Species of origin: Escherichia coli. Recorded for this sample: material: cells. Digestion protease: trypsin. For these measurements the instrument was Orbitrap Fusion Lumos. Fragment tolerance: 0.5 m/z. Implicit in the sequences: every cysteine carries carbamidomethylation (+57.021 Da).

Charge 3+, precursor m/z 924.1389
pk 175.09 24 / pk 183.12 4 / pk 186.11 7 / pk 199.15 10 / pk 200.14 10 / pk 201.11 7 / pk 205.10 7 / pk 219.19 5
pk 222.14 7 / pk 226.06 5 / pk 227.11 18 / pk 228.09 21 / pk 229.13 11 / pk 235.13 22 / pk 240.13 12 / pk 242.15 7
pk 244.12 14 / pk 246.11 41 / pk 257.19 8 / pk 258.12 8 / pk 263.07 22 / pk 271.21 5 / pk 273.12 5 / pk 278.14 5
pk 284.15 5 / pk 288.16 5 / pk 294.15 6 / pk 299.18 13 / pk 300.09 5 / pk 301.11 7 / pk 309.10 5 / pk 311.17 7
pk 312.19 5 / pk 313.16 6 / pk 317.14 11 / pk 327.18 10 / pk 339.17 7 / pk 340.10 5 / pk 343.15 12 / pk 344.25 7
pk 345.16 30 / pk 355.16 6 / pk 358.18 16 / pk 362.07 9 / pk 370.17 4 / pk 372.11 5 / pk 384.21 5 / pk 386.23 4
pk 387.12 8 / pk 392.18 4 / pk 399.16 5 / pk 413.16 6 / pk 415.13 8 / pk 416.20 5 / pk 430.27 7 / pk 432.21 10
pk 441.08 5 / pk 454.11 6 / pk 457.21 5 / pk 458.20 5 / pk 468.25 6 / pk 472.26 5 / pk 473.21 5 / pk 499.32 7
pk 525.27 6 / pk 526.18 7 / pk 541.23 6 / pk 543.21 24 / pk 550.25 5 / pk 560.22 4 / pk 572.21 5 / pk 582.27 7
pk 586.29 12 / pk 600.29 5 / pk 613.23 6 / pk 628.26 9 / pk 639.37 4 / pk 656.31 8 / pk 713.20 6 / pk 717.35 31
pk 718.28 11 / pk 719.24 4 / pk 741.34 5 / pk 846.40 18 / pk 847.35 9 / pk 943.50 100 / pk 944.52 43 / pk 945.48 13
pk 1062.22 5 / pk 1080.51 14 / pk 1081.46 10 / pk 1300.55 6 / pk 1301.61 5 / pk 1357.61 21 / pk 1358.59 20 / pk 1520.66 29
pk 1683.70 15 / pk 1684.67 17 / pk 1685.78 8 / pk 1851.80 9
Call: LKKENIDFVYYGGYHPEMGQILR, near certain
Elemental formula: C128H192N32O35S | Calculated mass: 2769.3949 Da | Precursor mass error: +0.0 ppm | Cleavages seen: 15 of 22 | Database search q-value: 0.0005 | Precursor neutral mass: 2769.395 Da | Residues the ladder does not order: L1-K2, I6-V9, G13-Y14, G19-I21
Ions assigned:
175.09: y1+
242.15: b2+
271.21: y2-NH3+
288.16: y2+
370.17: b3+
384.21: y3-NH3+
499.32: b4+
586.29: y5+
613.23: b5+
717.35: y6+
718.28: y6+ isotope
846.40: y7+
847.35: y7+ isotope
943.50: y8+
944.52: y8+ isotope
1080.51: y9+
1081.46: y9+ isotope
1300.55: y11+
1301.61: y11+ isotope
1357.61: y12+
1358.59: y12+ isotope
1520.66: y13+
1683.70: y14+
1684.67: y14+ isotope